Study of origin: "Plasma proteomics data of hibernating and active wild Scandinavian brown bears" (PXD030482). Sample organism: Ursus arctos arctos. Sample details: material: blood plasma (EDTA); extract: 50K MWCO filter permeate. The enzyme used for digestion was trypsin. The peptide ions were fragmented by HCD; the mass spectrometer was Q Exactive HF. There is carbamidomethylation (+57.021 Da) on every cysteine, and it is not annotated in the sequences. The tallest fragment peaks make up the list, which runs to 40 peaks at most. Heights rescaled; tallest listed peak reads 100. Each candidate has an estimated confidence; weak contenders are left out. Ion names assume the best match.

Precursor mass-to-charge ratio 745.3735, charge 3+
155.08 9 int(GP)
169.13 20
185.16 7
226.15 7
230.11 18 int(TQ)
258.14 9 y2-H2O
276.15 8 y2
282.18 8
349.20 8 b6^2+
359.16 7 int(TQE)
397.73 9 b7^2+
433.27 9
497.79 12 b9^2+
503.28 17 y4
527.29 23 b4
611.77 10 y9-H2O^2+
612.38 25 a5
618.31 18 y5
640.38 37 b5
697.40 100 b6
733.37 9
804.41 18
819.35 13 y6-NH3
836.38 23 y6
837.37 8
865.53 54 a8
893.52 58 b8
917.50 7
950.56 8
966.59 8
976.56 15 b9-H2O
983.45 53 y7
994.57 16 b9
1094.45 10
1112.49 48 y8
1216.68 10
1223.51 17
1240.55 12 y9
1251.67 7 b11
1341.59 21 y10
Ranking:
- LREQIGPVTQEFW[+31.9898]DNLEK (90%)
Molecular formula: C99H152N26O33
Calculated monoisotopic mass: 2233.1015 Da
Precursor mass error: -1.3 ppm
Matched intensity: 81%
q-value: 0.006
Precursor neutral mass: 2233.099 Da
Order not fixed by the main ion series: L1-Q4, N15-L16, E17-K18